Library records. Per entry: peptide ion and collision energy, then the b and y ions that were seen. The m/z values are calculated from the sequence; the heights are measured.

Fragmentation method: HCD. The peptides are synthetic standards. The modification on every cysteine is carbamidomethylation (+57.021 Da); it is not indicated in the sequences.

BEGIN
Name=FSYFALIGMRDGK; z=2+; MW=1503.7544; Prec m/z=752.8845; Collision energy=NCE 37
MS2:
Mz=147.113, height=6, assignment=y1
Mz=204.134, height=10, assignment=y2
Mz=235.108, height=21, assignment=b2
Mz=319.161, height=6, assignment=y3
Mz=398.171, height=29, assignment=b3
Mz=475.262, height=8, assignment=y4
Mz=480.768, height=3, assignment=y9^2+
Mz=545.239, height=2, assignment=b4
Mz=554.303, height=6, assignment=y10^2+
Mz=606.303, height=10, assignment=y5
Mz=616.277, height=4, assignment=b5
Mz=663.324, height=100, assignment=y6
Mz=729.361, height=2, assignment=b6
Mz=776.408, height=93, assignment=y7
Mz=889.492, height=68, assignment=y8
Mz=960.530, height=89, assignment=y9
Mz=1107.598, height=51, assignment=y10
Mz=1270.661, height=13, assignment=y11
Mz=1301.635, height=4, assignment=b11
Mz=1357.693, height=6, assignment=y12
Mz=1358.656, height=5, assignment=b12
END

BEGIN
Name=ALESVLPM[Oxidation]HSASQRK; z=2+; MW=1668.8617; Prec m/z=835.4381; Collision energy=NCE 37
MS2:
Mz=147.113, height=5, assignment=y1
Mz=185.128, height=66, assignment=b2
Mz=314.171, height=29, assignment=b3
Mz=401.203, height=37, assignment=b4
Mz=407.220, height=8, assignment=y7^2+
Mz=500.271, height=20, assignment=b5
Mz=529.264, height=41, assignment=y9^2+
Mz=585.806, height=17, assignment=y10^2+
Mz=589.342, height=16, assignment=y5
Mz=676.374, height=34, assignment=y6
Mz=813.433, height=46, assignment=y7
Mz=960.468, height=9, assignment=y8
Mz=1057.521, height=100, assignment=y9
Mz=1170.605, height=19, assignment=y10
END

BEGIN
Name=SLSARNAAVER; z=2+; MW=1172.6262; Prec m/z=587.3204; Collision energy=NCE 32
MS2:
Mz=175.119, height=100, assignment=y1
Mz=201.123, height=27, assignment=b2
Mz=273.156, height=1, assignment=y5^2+
Mz=288.155, height=7, assignment=b3
Mz=304.162, height=8, assignment=y2
Mz=350.690, height=2, assignment=b7^2+
Mz=359.193, height=1, assignment=b4
Mz=386.209, height=10, assignment=b8^2+
Mz=403.230, height=5, assignment=y3
Mz=408.228, height=3, assignment=y7^2+
Mz=435.743, height=1, assignment=b9^2+
Mz=443.746, height=7, assignment=y8^2+
Mz=474.267, height=11, assignment=y4
Mz=487.262, height=9, assignment=y9^2+
Mz=500.265, height=2, assignment=b10^2+
Mz=515.294, height=9, assignment=b5
Mz=543.804, height=2, assignment=y10^2+
Mz=545.304, height=12, assignment=y5
Mz=629.337, height=5, assignment=b6
Mz=659.347, height=28, assignment=y6
Mz=700.374, height=5, assignment=b7
Mz=771.411, height=24, assignment=b8
Mz=870.479, height=32, assignment=b9
Mz=999.522, height=57, assignment=b10
END

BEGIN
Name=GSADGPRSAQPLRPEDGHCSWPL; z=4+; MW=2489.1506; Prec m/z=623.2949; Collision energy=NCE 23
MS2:
Mz=132.102, height=1, assignment=y1
Mz=145.061, height=17, assignment=b2
Mz=216.098, height=2, assignment=b3
Mz=229.155, height=100, assignment=y2
Mz=331.125, height=8, assignment=b4
Mz=388.146, height=1, assignment=b5
Mz=400.181, height=2, assignment=y6^2+
Mz=400.188, height=2, assignment=b9^2+
Mz=415.234, height=5, assignment=y3
Mz=428.692, height=1, assignment=y7^2+
Mz=464.218, height=8, assignment=b10^2+
Mz=521.917, height=2, assignment=y13^3+
Mz=610.294, height=2, assignment=b18^3+
Mz=663.638, height=6, assignment=b19^3+
Mz=677.304, height=3, assignment=y11^2+
Mz=692.649, height=26, assignment=b20^3+
Mz=701.678, height=10, assignment=y18^3+
Mz=720.685, height=27, assignment=y19^3+
Mz=728.332, height=3, assignment=b8
Mz=733.846, height=2, assignment=y12^2+
Mz=754.675, height=38, assignment=b21^3+
Mz=759.027, height=43, assignment=y20^3+
Mz=782.372, height=38, assignment=y13^2+
Mz=782.706, height=54, assignment=y21^3+
Mz=799.356, height=4, assignment=y6
Mz=799.369, height=4, assignment=b9
Mz=811.717, height=1, assignment=y22^3+
Mz=817.898, height=3, assignment=b16^2+
Mz=846.402, height=2, assignment=y14^2+
Mz=846.408, height=2, assignment=b17^2+
Mz=856.377, height=1, assignment=y7
Mz=914.938, height=2, assignment=b18^2+
Mz=927.428, height=2, assignment=b10
Mz=1024.481, height=7, assignment=b11
END

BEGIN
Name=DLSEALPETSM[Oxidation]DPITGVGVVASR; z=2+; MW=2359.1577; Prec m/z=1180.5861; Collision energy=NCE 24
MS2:
Mz=175.119, height=4, assignment=y1
Mz=229.118, height=2, assignment=b2
Mz=262.151, height=9, assignment=y2
Mz=316.150, height=2, assignment=b3
Mz=333.188, height=18, assignment=y3
Mz=432.257, height=14, assignment=y4
Mz=445.193, height=4, assignment=b4
Mz=516.230, height=53, assignment=b5
Mz=531.325, height=2, assignment=y5
Mz=588.346, height=30, assignment=y6
Mz=629.314, height=48, assignment=b6
Mz=687.415, height=3, assignment=y7
Mz=744.436, height=14, assignment=y8
Mz=753.385, height=1, assignment=y15^2+
Mz=845.484, height=16, assignment=y9
Mz=855.409, height=3, assignment=b8
Mz=866.433, height=100, assignment=y17^2+
Mz=922.975, height=18, assignment=y18^2+
Mz=956.457, height=4, assignment=b9
Mz=958.493, height=4, assignment=y19^2+
Mz=1023.015, height=2, assignment=y20^2+
Mz=1043.489, height=7, assignment=b10
Mz=1055.621, height=24, assignment=y11
Mz=1066.531, height=4, assignment=y21^2+
Mz=1170.648, height=8, assignment=y12
Mz=1190.525, height=2, assignment=b11
Mz=1305.552, height=4, assignment=b12
Mz=1317.683, height=4, assignment=y13
Mz=1404.715, height=12, assignment=y14
Mz=1505.763, height=7, assignment=y15
Mz=1515.688, height=3, assignment=b14
Mz=1616.736, height=2, assignment=b15
Mz=1634.805, height=2, assignment=y16
Mz=1731.858, height=73, assignment=y17
Mz=1772.826, height=3, assignment=b17
Mz=1844.942, height=3, assignment=y18
Mz=1915.979, height=1, assignment=y19
Mz=1928.916, height=1, assignment=b19
END

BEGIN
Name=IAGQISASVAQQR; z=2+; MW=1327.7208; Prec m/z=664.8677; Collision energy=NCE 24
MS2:
Mz=175.119, height=3, assignment=y1
Mz=185.128, height=17, assignment=b2
Mz=242.150, height=4, assignment=b3
Mz=303.178, height=6, assignment=y2
Mz=370.208, height=49, assignment=b4
Mz=423.725, height=1, assignment=y8^2+
Mz=431.236, height=10, assignment=y3
Mz=480.267, height=2, assignment=y9^2+
Mz=483.293, height=22, assignment=b5
Mz=502.273, height=25, assignment=y4
Mz=544.296, height=3, assignment=y10^2+
Mz=570.325, height=4, assignment=b6
Mz=572.807, height=9, assignment=y11^2+
Mz=601.342, height=11, assignment=y5
Mz=608.326, height=7, assignment=y12^2+
Mz=641.362, height=5, assignment=b7
Mz=688.374, height=33, assignment=y6
Mz=728.394, height=2, assignment=b8
Mz=759.411, height=26, assignment=y7
Mz=827.462, height=2, assignment=b9
Mz=846.443, height=100, assignment=y8
Mz=898.499, height=2, assignment=b10
Mz=959.527, height=40, assignment=y9
Mz=1026.558, height=1, assignment=b11
Mz=1087.585, height=2, assignment=y10
Mz=1144.607, height=11, assignment=y11
Mz=1154.616, height=1, assignment=b12
Mz=1215.644, height=3, assignment=y12
END